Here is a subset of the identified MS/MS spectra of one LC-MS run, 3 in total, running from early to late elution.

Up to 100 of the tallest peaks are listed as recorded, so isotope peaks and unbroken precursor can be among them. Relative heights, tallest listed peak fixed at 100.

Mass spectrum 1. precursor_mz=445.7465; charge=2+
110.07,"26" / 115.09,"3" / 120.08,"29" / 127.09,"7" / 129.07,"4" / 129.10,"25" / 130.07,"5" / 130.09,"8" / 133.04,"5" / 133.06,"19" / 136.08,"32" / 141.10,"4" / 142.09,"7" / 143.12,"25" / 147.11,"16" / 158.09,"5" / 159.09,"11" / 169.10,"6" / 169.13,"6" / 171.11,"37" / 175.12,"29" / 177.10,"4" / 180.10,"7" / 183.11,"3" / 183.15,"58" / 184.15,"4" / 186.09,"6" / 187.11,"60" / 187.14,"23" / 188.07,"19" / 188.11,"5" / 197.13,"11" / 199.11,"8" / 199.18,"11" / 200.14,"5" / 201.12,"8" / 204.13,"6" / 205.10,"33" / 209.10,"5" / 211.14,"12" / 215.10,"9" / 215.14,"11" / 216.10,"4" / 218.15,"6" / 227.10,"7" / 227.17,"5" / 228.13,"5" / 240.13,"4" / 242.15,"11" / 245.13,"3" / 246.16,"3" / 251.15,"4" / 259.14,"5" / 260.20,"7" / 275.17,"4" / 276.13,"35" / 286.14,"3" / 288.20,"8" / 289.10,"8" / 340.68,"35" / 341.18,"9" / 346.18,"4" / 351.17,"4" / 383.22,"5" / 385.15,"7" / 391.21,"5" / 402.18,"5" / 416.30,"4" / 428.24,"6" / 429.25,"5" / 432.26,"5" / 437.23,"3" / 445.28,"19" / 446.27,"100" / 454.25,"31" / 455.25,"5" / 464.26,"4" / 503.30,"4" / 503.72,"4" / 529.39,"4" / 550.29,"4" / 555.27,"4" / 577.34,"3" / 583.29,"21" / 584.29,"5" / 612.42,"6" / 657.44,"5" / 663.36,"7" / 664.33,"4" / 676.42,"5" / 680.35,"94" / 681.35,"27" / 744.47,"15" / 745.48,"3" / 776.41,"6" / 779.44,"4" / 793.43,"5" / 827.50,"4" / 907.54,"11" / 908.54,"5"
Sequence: PLPEAHAR - very strong
Calculated mass: 889.4770 Da | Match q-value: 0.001 | Order not shown by the fragments: none
Marked peaks:
  110.07 H immonium
  158.09 y1-NH3
  175.12 y1
  183.15 a2
  184.15 a2 isotope
  211.14 b2
  246.16 y2
  340.68 y6++
  341.18 y6++ isotope
  383.22 y3
  437.23 precursor-NH3++
  454.25 y4
  455.25 y4 isotope
  583.29 y5
  680.35 y6
  681.35 y6 isotope
  776.41 y7-NH3
  793.43 y7

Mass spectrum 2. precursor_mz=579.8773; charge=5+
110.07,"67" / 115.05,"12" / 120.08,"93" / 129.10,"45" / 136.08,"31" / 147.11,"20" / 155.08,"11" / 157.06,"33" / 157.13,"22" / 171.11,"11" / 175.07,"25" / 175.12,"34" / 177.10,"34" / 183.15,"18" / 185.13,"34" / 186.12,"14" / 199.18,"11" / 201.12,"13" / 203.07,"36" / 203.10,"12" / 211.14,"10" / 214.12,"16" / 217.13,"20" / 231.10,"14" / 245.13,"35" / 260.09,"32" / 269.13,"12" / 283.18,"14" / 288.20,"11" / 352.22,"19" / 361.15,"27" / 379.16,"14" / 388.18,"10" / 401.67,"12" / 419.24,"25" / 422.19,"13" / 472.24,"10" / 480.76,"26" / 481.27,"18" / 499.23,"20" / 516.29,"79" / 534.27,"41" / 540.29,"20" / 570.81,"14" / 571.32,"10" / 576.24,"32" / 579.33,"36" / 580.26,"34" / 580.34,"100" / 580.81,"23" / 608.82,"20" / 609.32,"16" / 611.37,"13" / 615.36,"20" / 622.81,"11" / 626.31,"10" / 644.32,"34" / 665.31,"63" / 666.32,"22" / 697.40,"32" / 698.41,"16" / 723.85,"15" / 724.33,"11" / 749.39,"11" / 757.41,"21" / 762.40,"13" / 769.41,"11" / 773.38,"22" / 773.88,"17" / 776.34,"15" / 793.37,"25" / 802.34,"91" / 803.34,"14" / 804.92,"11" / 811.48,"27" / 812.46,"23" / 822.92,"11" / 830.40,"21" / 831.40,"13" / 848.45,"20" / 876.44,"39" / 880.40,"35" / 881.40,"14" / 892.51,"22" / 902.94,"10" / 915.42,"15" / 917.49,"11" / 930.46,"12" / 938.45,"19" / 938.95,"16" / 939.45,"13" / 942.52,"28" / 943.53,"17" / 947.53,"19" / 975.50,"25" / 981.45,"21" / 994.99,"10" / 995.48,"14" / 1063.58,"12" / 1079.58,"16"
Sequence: SDGFPTYHLAC(+57.02)VVDDHHMSISHVLR picked at isotope +2 - very strong
Calculated mass: 2892.3436 Da | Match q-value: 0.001 | Order not shown by the fragments: S1-D2, F4-H8, S19-I20, S21-V23
Marked peaks:
  110.07 H immonium
  120.08 F immonium
  136.08 Y immonium
  175.07 a2
  175.12 y1
  203.07 b2
  260.09 b3
  288.20 y2
  499.23 internal PTYH
  540.29 y9++
  608.82 y10++
  609.32 y10++ isotope
  611.37 y5
  723.85 y12++
  773.38 y13++
  773.88 y13++ isotope
  811.48 y7
  822.92 y14++
  902.94 y15++
  938.45 y16++
  938.95 y16++ isotope
  939.45 y16++ 2nd isotope
  942.52 y8
  943.53 y8 isotope
  994.99 y17++
  1079.58 y9

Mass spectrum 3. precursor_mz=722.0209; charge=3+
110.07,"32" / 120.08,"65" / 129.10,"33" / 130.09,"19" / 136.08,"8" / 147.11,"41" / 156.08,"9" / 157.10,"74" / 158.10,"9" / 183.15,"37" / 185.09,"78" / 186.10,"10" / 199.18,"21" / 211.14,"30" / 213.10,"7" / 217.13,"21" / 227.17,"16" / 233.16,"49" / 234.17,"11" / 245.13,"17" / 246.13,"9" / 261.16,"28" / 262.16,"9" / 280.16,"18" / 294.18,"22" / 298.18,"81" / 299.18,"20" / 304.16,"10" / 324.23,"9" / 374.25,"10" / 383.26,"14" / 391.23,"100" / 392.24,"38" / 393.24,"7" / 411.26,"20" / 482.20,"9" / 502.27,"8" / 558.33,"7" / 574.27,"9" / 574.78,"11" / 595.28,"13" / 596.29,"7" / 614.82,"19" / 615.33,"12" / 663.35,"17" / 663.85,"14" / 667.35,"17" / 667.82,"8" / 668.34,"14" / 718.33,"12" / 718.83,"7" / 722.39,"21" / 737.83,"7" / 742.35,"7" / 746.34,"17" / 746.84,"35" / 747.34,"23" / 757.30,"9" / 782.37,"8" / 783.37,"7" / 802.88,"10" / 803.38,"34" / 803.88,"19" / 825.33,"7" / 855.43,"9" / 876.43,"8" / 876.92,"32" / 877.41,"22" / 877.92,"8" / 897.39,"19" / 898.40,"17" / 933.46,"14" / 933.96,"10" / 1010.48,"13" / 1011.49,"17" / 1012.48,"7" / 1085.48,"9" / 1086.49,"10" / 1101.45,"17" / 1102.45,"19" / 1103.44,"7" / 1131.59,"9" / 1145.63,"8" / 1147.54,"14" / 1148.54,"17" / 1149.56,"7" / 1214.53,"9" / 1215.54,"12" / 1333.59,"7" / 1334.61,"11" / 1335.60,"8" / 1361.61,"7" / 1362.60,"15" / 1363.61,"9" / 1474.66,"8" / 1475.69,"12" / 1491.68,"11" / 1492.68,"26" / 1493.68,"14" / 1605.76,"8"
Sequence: GVFMMC(+57.02)IPPPNVTGSLHLGH - strong
Calculated mass: 2163.0428 Da | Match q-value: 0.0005 | Order not shown by the fragments: G1-V2, M4-P8, P10-G14, S15-L18
Marked peaks:
  110.07 H immonium
  120.08 F immonium
  129.10 a2
  156.08 y1
  157.10 b2
  158.10 b2 isotope
  213.10 y2
  304.16 b3
  614.82 y12++
  615.33 y12++ isotope
  663.35 y6
  1131.59 y11

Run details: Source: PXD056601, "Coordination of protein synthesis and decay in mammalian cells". Organism(s): Mus musculus. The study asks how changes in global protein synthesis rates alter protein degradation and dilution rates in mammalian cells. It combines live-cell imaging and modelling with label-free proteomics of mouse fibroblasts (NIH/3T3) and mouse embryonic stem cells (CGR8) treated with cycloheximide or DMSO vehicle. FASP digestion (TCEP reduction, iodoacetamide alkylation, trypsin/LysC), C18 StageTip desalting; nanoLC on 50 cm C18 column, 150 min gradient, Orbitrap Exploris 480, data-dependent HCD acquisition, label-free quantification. The protease here was trypsin. Spectra were acquired by HCD fragmentation; the instrument was Orbitrap Exploris 480.